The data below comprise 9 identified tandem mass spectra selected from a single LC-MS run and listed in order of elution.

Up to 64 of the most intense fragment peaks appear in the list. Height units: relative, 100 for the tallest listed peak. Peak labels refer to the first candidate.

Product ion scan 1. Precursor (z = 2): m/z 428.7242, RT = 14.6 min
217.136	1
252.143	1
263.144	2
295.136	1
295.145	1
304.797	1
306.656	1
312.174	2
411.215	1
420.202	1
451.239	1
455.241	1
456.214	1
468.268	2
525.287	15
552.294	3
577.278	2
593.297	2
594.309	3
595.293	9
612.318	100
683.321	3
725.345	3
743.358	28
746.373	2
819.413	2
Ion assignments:
m/z 312.174: y(2)+
m/z 468.268: y(4)+
m/z 525.287: y(5)+
m/z 263.144: y(5)++
m/z 612.318: y(6)+
m/z 743.358: y(7)+
m/z 295.145: y(2)-NH3+
m/z 451.239: y(4)-NH3+
m/z 594.309: y(6)-H2O+
m/z 595.293: y(6)-NH3+
m/z 725.345: y(7)-H2O+
m/z 217.136: a(2)+
Best candidate: LMSGGVHR - secure, 99%
Measured neutral mass: 855.434 Da | Specificity: one end was not made by the enzyme

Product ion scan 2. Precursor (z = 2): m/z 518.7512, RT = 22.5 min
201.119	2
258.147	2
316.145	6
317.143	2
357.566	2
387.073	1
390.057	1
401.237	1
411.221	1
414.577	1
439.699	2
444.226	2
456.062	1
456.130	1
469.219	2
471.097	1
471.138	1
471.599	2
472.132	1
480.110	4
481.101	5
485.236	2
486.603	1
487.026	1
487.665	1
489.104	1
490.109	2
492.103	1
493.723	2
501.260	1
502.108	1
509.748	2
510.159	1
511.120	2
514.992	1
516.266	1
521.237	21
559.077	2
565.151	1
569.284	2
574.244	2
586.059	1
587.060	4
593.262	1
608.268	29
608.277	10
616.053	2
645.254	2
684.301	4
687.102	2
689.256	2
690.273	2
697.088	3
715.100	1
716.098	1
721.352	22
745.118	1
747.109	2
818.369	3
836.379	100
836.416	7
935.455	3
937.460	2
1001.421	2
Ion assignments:
m/z 521.237: y(5)+
m/z 608.268: y(6)+
m/z 721.352: y(7)+
m/z 836.379: y(8)+
m/z 935.455: y(9)+
m/z 516.266: b(5)+
m/z 258.147: y(2)-H2O+
m/z 818.369: y(8)-H2O+
m/z 411.221: b(4)-H2O+
m/z 509.748: prec-H2O++
Best candidate: TVDLSGGMEK - secure, 99%
Measured neutral mass: 1035.488 Da | Specificity: one end was not made by the enzyme

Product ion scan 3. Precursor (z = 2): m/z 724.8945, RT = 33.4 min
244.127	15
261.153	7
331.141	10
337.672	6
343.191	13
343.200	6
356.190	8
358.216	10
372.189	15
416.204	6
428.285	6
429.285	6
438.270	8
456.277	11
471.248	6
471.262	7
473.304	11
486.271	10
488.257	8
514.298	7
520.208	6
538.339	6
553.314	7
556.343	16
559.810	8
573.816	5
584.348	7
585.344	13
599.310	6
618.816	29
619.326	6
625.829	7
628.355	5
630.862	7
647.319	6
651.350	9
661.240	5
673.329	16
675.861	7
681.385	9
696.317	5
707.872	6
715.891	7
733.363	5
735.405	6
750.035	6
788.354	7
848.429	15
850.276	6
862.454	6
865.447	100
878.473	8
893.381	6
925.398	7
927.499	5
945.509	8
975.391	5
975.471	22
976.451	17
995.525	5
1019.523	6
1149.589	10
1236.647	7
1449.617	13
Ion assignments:
m/z 553.314: y(5)+
m/z 865.447: y(9)+
m/z 1149.589: y(12)+
m/z 1236.647: y(13)+
m/z 618.816: y(13)++
m/z 456.277: b(5)+
m/z 584.348: b(6)+
m/z 681.385: b(7)+
m/z 573.816: b(12)++
m/z 848.429: y(9)-NH3+
m/z 488.257: y(10)-H2O++
m/z 438.270: b(5)-H2O+
m/z 878.473: b(10)-H2O+
m/z 428.285: a(5)+
m/z 556.343: a(6)+
m/z 715.891: prec-H2O++
m/z 244.127: int SGV
Best candidate: VLSGVQPSGALHLGN - secure, 99%
Measured neutral mass: 1447.774 Da | Specificity: one end was not made by the enzyme

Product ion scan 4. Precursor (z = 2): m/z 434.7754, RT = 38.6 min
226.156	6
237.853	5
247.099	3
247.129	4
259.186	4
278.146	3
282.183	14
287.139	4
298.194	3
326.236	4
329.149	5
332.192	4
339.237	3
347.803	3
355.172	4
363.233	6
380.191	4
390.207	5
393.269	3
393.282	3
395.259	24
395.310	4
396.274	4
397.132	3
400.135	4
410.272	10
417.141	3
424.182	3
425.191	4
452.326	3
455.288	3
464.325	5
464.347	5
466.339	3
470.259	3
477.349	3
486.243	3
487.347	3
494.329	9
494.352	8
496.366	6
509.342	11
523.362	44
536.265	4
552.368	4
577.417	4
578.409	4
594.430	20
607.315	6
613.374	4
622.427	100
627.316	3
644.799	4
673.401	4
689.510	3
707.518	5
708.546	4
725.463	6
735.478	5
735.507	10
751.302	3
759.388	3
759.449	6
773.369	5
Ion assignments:
m/z 247.129: y(2)+
m/z 226.156: b(2)+
m/z 410.272: b(4)+
m/z 523.362: b(5)+
m/z 622.427: b(6)+
m/z 735.507: b(7)+
m/z 594.430: a(6)+
m/z 707.518: a(7)+
m/z 282.183: int PAL
m/z 494.329: int PALLV
Best candidate: KPALLVLD - probable, 90%
Measured neutral mass: 867.536 Da | Specificity: one end was not made by the enzyme

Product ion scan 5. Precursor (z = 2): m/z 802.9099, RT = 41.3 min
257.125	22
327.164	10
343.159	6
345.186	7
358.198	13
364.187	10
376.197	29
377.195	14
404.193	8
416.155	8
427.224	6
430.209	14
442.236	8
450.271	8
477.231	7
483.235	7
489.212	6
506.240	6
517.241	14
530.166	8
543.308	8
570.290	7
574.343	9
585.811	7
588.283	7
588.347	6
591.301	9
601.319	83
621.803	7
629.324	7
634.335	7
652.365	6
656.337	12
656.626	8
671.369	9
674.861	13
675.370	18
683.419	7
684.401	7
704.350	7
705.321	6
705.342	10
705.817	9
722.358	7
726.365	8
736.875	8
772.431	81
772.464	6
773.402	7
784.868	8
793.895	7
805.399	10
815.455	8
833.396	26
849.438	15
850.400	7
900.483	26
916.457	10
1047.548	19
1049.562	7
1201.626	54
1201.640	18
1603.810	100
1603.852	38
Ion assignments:
m/z 588.347: y(5)+
m/z 675.370: y(6)+
m/z 772.431: y(7)+
m/z 900.483: y(8)+
m/z 1047.548: y(9)+
m/z 1201.626: y(11)+
m/z 601.319: y(11)++
m/z 674.861: y(12)++
m/z 257.125: b(3)+
m/z 404.193: b(4)+
m/z 705.342: b(7)+
m/z 833.396: b(8)+
m/z 442.236: y(8)-NH3++
m/z 483.235: b(5)-H2O+
m/z 376.197: a(4)+
m/z 805.399: a(8)+
m/z 793.895: prec-H2O++
m/z 430.209: int QGFP
Best candidate: AQGFPGFQPSNVLSR - secure, 99%
Measured neutral mass: 1603.805 Da | Specificity: one end was not made by the enzyme

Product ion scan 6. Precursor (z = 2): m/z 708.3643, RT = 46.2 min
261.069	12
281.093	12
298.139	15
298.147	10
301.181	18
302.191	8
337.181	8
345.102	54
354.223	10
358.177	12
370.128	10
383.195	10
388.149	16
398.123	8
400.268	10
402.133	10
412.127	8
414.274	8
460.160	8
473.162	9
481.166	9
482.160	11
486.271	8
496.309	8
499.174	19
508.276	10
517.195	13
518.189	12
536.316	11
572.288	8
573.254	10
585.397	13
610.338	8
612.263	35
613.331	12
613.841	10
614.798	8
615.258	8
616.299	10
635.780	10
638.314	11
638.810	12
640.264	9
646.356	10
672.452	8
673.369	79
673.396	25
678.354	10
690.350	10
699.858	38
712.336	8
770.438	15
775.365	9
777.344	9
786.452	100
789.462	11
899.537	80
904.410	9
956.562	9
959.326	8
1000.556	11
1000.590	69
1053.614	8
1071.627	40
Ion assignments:
m/z 301.181: y(3)+
m/z 414.274: y(4)+
m/z 673.369: y(6)+
m/z 786.452: y(7)+
m/z 899.537: y(8)+
m/z 1000.590: y(9)+
m/z 1071.627: y(10)+
m/z 536.316: y(10)++
m/z 345.102: b(4)+
m/z 517.195: b(6)+
m/z 496.309: y(5)-NH3+
m/z 1053.614: y(10)-H2O+
m/z 613.331: y(12)-H2O++
m/z 398.123: b(5)-H2O+
m/z 499.174: b(6)-H2O+
m/z 612.263: b(7)-H2O+
m/z 699.858: prec-NH3++
m/z 486.271: int LLC(+57.02)V
Best candidate: DGGDATLLC(+57.02)VLGPK - secure, 99%
Measured neutral mass: 1414.714 Da | Specificity: one end was not made by the enzyme

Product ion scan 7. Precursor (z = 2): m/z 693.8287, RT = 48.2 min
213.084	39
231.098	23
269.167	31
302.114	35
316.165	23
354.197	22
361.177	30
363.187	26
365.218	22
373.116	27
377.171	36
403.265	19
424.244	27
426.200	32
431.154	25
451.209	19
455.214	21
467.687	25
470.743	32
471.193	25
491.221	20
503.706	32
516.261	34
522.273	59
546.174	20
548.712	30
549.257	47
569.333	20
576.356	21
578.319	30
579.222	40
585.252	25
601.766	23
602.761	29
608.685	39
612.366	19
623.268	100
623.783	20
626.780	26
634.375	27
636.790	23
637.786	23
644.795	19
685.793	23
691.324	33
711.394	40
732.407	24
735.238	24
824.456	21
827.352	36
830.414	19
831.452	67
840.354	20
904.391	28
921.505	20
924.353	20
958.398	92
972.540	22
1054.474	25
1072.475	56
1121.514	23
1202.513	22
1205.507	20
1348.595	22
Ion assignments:
m/z 363.187: y(3)+
m/z 549.257: y(4)+
m/z 827.352: y(6)+
m/z 958.398: y(7)+
m/z 1202.513: y(9)+
m/z 601.766: y(9)++
m/z 316.165: b(3)+
m/z 471.193: y(7)-NH3++
m/z 1054.474: y(8)-NH3+
Best candidate: LAMIMDYWSEK - secure, 99%
Measured neutral mass: 1385.643 Da | Specificity: one end was not made by the enzyme

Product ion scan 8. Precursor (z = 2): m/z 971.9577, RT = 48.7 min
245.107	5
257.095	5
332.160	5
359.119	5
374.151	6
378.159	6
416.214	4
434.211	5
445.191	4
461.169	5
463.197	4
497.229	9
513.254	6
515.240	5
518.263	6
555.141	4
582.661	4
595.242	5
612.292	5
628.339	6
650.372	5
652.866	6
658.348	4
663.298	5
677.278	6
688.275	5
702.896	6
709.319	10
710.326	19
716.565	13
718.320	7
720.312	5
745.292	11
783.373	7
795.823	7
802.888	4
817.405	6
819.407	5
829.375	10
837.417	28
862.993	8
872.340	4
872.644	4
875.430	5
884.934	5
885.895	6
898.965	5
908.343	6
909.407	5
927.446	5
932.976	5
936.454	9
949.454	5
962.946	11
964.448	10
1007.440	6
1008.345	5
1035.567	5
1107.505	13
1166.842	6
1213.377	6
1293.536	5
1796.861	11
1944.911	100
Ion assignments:
m/z 709.319: y(6)+
m/z 837.417: y(7)+
m/z 1035.567: y(9)+
m/z 829.375: y(15)++
m/z 515.240: b(6)+
m/z 745.292: b(8)+
m/z 908.343: b(9)+
m/z 1007.440: b(10)+
m/z 783.373: b(15)++
m/z 819.407: y(7)-H2O+
m/z 497.229: b(6)-H2O+
m/z 962.946: prec-H2O++
Best candidate: GLDTGADDYVVKPFSMVE - probable, 90%
Measured neutral mass: 1941.901 Da | Specificity: one end was not made by the enzyme

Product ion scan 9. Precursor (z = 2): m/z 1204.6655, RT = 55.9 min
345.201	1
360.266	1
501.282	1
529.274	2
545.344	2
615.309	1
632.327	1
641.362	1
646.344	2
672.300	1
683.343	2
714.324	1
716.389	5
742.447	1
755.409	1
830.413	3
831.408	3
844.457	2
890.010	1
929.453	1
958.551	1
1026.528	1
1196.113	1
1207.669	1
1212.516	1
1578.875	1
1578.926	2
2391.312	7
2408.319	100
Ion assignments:
m/z 716.389: y(7)+
m/z 844.457: y(8)+
m/z 1578.926: y(15)+
m/z 890.010: y(17)++
m/z 529.274: b(5)+
m/z 830.413: b(8)+
m/z 1026.528: b(10)+
m/z 641.362: y(6)-H2O+
m/z 2408.319: prec+
Best candidate: LVGQMTAEPVVVQVLQGDNAVLK - probable, 90%
Measured neutral mass: 2407.316 Da | Specificity: one end was not made by the enzyme

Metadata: Source organism: Caulobacter vibrioides NA1000. The sample: strain: NA1000; medium: PYE. Proteins were subjected to digestion with trypsin. Mass spectrometer used: timsTOF Pro.